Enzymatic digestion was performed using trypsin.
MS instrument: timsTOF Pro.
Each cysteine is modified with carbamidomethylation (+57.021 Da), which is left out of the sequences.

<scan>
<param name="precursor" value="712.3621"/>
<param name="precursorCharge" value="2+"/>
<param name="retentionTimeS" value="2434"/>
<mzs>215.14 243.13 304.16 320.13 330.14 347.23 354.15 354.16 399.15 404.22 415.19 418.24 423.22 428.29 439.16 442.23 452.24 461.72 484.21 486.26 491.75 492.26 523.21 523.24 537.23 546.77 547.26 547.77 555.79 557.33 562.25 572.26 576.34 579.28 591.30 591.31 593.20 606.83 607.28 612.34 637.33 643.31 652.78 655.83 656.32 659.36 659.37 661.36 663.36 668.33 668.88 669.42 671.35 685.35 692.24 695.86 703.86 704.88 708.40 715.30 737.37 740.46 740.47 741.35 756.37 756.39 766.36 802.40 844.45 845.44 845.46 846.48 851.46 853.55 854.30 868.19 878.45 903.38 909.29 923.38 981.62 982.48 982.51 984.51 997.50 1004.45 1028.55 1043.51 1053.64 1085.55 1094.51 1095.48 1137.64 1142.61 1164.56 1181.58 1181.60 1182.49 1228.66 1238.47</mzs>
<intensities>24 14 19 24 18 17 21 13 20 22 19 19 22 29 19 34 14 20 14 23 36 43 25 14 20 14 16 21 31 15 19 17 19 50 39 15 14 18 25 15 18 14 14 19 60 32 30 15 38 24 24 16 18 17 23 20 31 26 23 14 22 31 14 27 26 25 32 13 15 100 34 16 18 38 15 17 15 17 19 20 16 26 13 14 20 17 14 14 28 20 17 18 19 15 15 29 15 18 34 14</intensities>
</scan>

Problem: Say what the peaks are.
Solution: 304.16: y_2 +ER | 659.37: y_5 +LEL | 845.44: y_6 +W | 423.22: y_6^2 | 982.51: y_7 +H | 491.75: y_7^2 | 555.79: y_8^2 +Q | 1181.60: y_9 +A | 591.31: y_9^2 | 655.83: y_10^2 +E | 243.13: b_2 +LE | 442.23: b_4 +AQ | 579.28: b_5 +H | 878.45: b_7 +WL | 546.77: y_8-H2O^2 | 547.26: y_8-NH3^2 | 1164.56: y_9-NH3 | 562.25: b_5-NH3 | 215.14: a_2 | 703.86: precursor-NH3^2

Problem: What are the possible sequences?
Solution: LEAQHWLELER
Conf.: confident, 99%

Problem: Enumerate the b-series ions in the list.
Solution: b2, b4, b5 and b7.

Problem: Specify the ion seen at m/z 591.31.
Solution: The m/z 591.31 peak is y_9^2, meaning the last 9 residues (AQHWLELER), charge 2+.

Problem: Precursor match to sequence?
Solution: The deviation from the calculated m/z of 712.3701 is -11.2 ppm.